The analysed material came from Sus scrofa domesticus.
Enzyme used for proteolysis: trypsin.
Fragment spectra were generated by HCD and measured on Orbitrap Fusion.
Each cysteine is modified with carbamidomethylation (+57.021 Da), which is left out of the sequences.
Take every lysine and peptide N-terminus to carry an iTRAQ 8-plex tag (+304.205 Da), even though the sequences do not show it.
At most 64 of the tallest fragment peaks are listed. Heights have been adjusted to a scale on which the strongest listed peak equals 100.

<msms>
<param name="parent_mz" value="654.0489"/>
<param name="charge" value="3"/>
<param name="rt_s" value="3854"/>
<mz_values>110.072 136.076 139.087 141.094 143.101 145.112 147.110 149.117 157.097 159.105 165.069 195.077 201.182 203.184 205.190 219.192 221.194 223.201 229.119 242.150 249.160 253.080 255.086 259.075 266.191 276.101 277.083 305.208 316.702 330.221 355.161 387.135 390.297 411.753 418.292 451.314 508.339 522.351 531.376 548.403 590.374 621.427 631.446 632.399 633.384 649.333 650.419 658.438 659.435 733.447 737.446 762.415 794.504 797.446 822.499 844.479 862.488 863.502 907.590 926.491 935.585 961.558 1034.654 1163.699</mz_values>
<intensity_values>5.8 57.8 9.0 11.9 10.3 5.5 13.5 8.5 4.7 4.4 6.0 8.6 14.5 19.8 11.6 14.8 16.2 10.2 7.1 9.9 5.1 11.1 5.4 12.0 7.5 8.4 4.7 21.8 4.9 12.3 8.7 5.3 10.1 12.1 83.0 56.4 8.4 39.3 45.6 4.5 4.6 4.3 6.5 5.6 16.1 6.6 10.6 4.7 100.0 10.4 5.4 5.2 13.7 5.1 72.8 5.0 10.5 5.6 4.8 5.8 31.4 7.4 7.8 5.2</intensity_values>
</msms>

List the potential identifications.
IIQYIVEM(ox)QAK
Match confidence: 99%

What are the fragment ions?
| m/z | ion |
|---|---|
| 451.314 | y1 |
| 522.351 | y2 |
| 650.419 | y3 |
| 797.446 | y4 |
| 926.491 | y5 |
| 418.292 | b1 |
| 531.376 | b2 |
| 659.435 | b3 |
| 822.499 | b4 |
| 935.585 | b5 |
| 1034.654 | b6 |
| 1163.699 | b7 |
| 632.399 | y3-H2O |
| 633.384 | y3-NH3 |
| 733.447 | y4-CH4SO |
| 862.488 | y5-CH4SO |
| 961.558 | y6-CH4SO |
| 390.297 | a1 |
| 631.446 | a3 |
| 794.504 | a4 |
| 907.590 | a5 |
| 229.119 | internal VE |
| 242.150 | internal IQ |
| 259.075 | internal EM(ox)-H2O |
| 276.101 | internal M(ox)Q |
| 277.083 | internal EM(ox) |
| 136.076 | immonium Y |

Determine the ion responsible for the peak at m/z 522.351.
mz=522.351; ion=y2; description=the last 2 residues (AK), charge 1+

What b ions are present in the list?
b1, b2, b3, b4, b5, b6 and b7.

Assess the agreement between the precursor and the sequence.
Against the calculated m/z of 654.0514, the error is -3.9 ppm.